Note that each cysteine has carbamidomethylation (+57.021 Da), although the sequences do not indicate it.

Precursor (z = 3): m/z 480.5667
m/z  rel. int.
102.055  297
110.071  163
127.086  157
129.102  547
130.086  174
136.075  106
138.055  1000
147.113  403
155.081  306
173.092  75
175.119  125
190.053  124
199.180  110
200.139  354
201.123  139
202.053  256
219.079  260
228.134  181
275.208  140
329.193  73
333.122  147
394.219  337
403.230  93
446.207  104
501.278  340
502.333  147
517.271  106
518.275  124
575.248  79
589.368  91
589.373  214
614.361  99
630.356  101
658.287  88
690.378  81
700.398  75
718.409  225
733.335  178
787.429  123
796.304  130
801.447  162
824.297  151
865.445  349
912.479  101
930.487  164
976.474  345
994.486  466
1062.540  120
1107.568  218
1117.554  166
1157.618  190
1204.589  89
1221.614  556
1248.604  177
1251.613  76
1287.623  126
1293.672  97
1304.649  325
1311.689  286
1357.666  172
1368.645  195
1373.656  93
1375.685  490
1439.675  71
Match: AM[Oxidation]NLEM[Oxidation]ESNLKK, near certain
Theoretical neutral mass: 1438.6796 Da | Matched intensity: 47% | Cleavages seen: 10 of 11 | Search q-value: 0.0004 | Observed mass: 1438.678 Da
Assignments: 102.06: immonium E; 129.10: y1-H2O+; 130.09: y1-NH3+; 147.11: y1+; 155.08: b2-CH4SO+; 219.08: b2+; 275.21: y2+; 333.12: b3+; 446.21: b4+; 502.33: y4+; 575.25: b5+; 589.37: y5+; 658.29: b6-CH4SO+; 700.40: y6-H2O+; 718.41: y6+; 801.45: y7-CH4SO+; 865.45: y7+; 930.49: y8-CH4SO+; 976.47: y8-H2O+; 994.49: y8+; 1107.57: y9+; 1157.62: y10-CH4SO+; 1204.59: y10-NH3+; 1221.61: y10+; 1304.65: y11-CH4SO+; 1368.65: y11+

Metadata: The sample analysed here came from Nicotiana benthamiana. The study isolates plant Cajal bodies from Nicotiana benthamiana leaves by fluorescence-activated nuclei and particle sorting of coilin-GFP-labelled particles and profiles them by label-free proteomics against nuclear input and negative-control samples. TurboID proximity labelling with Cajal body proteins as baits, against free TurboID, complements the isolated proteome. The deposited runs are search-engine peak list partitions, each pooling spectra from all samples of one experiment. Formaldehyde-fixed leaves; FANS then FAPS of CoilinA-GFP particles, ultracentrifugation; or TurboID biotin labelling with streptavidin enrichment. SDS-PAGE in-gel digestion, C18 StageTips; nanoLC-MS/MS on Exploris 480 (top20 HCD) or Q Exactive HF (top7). Digestion of the proteins employed trypsin. The software merged each recognised isotope cluster into one peak at charge 1.